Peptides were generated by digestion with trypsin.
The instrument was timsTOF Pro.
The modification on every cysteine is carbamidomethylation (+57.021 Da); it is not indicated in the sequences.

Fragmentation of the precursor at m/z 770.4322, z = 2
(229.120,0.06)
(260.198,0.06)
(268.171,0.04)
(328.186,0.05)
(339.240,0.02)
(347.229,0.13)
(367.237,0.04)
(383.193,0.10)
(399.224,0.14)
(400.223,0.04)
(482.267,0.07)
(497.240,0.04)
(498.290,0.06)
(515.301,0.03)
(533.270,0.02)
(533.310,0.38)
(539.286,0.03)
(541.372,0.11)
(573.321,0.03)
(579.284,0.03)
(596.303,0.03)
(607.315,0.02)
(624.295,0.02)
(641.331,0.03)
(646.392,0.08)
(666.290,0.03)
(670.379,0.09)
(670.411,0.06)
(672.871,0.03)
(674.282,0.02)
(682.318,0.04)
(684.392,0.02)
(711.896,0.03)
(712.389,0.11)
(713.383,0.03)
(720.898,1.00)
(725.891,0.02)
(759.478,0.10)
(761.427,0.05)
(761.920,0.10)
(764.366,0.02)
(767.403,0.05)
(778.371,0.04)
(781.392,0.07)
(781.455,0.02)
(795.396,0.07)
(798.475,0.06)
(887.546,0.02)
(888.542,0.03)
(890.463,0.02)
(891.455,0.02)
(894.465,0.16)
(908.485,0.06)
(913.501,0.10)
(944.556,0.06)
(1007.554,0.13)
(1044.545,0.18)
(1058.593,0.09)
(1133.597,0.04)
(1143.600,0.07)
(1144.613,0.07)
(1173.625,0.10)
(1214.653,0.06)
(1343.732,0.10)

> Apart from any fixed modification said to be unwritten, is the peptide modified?
No modifications to list.

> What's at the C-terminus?
K, lysine.

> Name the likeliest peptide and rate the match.
VPGLDNGQLIWSIK, probability 99%

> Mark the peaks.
{"internal LD": 229.120, "y2": 260.198, "a4": 339.240, "y3": 347.229, "b4": 367.237, "internal PGLD": 383.193, "b5": 482.267, "y4-H2O": 515.301, "y4": 533.310, "b6-NH3": 579.284, "b6": 596.303, "y5": 646.392, "y13-H2O²⁺": 711.896, "y13-NH3²⁺": 712.389, "y13²⁺": 720.898, "y6": 759.478, "prec-H2O²⁺": 761.427, "prec-NH3²⁺": 761.920, "b8-NH3": 764.366, "b8": 781.392, "y7": 887.546, "b9": 894.465, "y8": 944.556, "b10": 1007.554, "y9": 1058.593, "y10": 1173.625, "y12": 1343.732}

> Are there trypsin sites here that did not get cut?
None.

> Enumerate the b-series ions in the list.
b4, b5, b6, b8, b9 and b10.